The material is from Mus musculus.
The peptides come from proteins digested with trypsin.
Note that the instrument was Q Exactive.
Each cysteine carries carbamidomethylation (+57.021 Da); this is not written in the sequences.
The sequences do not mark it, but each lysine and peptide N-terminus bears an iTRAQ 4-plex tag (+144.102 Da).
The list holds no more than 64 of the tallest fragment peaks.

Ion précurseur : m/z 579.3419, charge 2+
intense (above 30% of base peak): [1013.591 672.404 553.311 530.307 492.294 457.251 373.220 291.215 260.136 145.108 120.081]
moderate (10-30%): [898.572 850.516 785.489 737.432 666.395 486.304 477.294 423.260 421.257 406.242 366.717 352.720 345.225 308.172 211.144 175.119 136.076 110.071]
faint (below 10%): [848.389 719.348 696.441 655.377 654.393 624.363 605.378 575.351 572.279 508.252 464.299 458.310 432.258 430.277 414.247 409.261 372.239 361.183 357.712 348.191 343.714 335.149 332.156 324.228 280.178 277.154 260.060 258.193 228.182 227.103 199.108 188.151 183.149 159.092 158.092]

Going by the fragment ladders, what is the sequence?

The 2+ precursor at m/z 579.3419 corresponds to a neutral mass of 1156.669 Da.

y series, C-terminal end first, starting from the mass of water plus a proton (19.018):
y1 291.215: +272.197 = K(+144.10)
y2 406.242: +115.027 = D
y3 553.311: +147.069 = F
y4 666.395: +113.084 = L/I
y5 737.432: +71.037 = A
y6 850.516: +113.084 = L/I
Final y -> MH+: 307.16 = Y with the terminal +144.10

b ladder from the N-terminus, baseline proton = 1.007:
b1 308.172: +307.165 = Y with the terminal +144.10
b2 421.257: +113.085 = L/I
b3 492.294: +71.037 = A
b4 605.378: +113.084 = L/I
From the final b ion to the full peptide (MH+, water subtracted): 534.29 = a gap, not read here

We match the spectrum to YLALFDK, calculated mass 1156.674 Da. Note that the steps do not separate L from I.

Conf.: 95%
Annotation:
y(1)+	291.22
y(2)+	406.24
y(3)+	553.31
y(4)+	666.40
y(5)+	737.43
y(6)+	850.52
b(1)+	308.17
b(2)+	421.26
b(3)+	492.29
b(4)+	605.38
a(1)+	280.18
a(3)+	464.30
imm. F	120.08
imm. Y	136.08
cleaved tag	145.11